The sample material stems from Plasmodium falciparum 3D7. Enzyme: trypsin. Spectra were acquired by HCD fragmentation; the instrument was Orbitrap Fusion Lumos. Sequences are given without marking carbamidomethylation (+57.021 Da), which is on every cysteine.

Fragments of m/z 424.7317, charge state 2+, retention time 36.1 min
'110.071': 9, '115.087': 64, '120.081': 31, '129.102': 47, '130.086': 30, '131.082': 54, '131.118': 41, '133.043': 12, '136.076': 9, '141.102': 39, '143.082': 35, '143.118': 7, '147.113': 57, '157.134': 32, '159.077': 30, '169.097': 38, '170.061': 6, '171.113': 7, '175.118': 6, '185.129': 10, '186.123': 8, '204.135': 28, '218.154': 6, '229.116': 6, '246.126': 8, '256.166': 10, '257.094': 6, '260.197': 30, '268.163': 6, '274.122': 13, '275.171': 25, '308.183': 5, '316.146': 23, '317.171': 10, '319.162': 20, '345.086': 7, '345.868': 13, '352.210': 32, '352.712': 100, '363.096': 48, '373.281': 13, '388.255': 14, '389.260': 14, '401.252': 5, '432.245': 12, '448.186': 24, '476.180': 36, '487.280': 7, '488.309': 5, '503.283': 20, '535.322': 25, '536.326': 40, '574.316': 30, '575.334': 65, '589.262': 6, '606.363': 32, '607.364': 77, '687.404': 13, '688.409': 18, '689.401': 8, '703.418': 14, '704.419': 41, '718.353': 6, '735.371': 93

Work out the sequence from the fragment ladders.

The precursor's neutral mass is 847.449 Da, given m/z 424.7317 and charge 2+.

y series read C-terminus first; origin at water plus a proton (19.018):
y1 147.113: +128.095 = K
y2 260.197: +113.084 = L/I
y3 373.281: +113.084 = L/I
y4 488.309: +115.028 = D
y5 575.334: +87.025 = S
y6 735.371: +160.037 = C(+57.02)
From the end of the y ladder to the whole peptide (MH+): 113.09 = L/I

The b series is read from the N-terminus and starts from a proton (1.007):
b2 274.122: +273.115 = perhaps C(+57.02) + L/I, or S + W (order unknown)
b4 476.180: +202.058 = perhaps A + M, or D + S (order unknown)
b5 589.262: +113.082 = L/I
Last b ion to whole peptide (MH+, less water): 241.18 = perhaps K + L/I (order unknown)

matched_peptide = LCSDILK; calculated_mass = 847.447 Da. The ladders do not distinguish L from I.

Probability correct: 0.99
Interpreted peaks: y6 at 735.371, y5 at 575.334, y1 at 147.113, int(CSD) at 363.096, y1-H2O at 129.102, b4 at 476.180, y2 at 260.197, y1-NH3 at 130.086, a4 at 448.186, y3 at 373.281, b2 at 274.122, immonium C(cam) at 133.043, a2 at 246.126, int(CSD-H2O) at 345.086, b5 at 589.262, y4 at 488.309